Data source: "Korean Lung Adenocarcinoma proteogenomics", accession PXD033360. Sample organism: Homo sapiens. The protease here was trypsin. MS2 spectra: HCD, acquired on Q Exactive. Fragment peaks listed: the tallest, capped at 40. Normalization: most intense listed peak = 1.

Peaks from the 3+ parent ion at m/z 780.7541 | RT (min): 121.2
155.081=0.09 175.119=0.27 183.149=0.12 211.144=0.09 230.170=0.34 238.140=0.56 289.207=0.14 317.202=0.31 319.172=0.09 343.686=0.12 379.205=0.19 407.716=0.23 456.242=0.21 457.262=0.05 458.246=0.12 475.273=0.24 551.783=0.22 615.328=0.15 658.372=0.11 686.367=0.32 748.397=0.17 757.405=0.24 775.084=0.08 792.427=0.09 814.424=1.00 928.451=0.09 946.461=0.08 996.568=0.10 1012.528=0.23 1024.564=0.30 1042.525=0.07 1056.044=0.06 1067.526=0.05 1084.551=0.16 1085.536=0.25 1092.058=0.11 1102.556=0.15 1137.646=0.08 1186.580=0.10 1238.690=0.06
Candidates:
#1 (tmt)-SPSGGAAGPLLTPSQSLDGSRR (90%)
Modifications: a TMT 6/10/11-plex tag on the N-terminus | Elemental formula: C95[13C]4H167N30[15N]O34 | Calculated mass: 2339.2396 Da | Mass error: +0.4 ppm | Bonds covered: 10 of 21 | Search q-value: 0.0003 | From protein: BTB/POZ domain-containing protein KCTD12 (KCTD12, Q96CX2) | Residues: 185-206 | Residues the ladder does not order: P2-G5, P9-L10, P13-D18, G19-R21
Matched peaks: 155.081 [int(GP)], 175.119 [y1], 183.149 [int(PL-CO)], 211.144 [int(PL)], 230.170 [whole tag], 238.140 [y4++], 289.207 [a1], 317.202 [b1], 343.686 [y6-NH3++], 457.262 [y4-H2O], 458.246 [y4-NH3], 475.273 [y4], 551.783 [y10++], 615.328 [b5], 658.372 [a6], 686.367 [b6], 757.405 [b7], 775.084 [p-NH3+++], 792.427 [y15++], 814.424 [b8], 996.568 [a10], 1012.528 [y21++], 1024.564 [b10], 1084.551 [y10-H2O], 1085.536 [y10-NH3], 1102.556 [y10], 1137.646 [b11], 1186.580 [y11-NH3], 1238.690 [b12]